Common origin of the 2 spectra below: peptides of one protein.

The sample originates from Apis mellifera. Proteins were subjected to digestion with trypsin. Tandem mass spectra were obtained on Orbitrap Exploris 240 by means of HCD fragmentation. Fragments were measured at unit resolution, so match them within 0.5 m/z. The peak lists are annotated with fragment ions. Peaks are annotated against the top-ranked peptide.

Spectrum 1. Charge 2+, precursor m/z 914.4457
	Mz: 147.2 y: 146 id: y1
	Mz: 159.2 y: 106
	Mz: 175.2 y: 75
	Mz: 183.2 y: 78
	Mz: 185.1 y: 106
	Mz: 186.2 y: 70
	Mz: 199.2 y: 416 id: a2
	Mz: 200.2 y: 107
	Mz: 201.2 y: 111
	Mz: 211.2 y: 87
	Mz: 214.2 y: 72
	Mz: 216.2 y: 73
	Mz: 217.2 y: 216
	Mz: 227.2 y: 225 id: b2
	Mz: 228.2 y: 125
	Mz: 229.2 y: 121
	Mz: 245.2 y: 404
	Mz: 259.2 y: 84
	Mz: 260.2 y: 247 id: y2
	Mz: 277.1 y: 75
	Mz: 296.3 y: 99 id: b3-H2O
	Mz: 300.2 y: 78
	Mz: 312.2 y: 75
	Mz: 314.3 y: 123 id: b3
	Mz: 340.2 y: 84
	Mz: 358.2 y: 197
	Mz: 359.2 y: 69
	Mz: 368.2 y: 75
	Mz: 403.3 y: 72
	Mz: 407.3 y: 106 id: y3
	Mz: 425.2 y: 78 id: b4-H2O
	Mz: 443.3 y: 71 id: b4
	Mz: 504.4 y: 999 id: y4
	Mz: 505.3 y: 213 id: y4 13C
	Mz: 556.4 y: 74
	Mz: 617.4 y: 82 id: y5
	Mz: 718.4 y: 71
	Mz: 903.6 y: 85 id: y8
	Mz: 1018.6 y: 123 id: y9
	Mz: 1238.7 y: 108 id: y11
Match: LLSEM(+15.99)GYDGDNIPFIK - 99%

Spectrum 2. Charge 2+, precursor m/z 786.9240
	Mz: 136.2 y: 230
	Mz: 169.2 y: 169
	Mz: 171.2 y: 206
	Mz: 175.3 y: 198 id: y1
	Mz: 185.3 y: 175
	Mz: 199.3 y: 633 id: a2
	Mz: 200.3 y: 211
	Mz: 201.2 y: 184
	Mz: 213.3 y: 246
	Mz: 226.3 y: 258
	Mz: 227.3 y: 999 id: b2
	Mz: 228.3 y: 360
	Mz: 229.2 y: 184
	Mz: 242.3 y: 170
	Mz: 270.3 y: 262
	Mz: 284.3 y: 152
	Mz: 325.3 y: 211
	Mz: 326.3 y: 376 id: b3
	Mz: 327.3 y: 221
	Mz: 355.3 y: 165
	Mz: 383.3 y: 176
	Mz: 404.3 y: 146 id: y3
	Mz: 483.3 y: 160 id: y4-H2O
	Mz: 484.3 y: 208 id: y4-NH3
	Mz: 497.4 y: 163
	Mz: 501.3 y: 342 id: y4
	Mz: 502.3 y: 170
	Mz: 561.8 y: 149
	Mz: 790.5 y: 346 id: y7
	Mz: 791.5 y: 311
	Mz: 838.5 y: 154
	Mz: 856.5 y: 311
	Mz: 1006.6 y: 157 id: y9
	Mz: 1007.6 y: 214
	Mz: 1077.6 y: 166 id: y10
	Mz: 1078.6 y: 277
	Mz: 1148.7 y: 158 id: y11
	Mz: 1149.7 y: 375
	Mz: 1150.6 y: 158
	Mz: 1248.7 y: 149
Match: ILVVAATDGTMPQTR - 99%

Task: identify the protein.
Elongation factor Tu (408328, A0A7M7R6B3).

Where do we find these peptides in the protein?
ILVVAATDGTMPQTR (153-167), LLSEMGYDGDNIPFIK (206-221).

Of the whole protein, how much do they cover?
31 of the 469 residues, or 7%.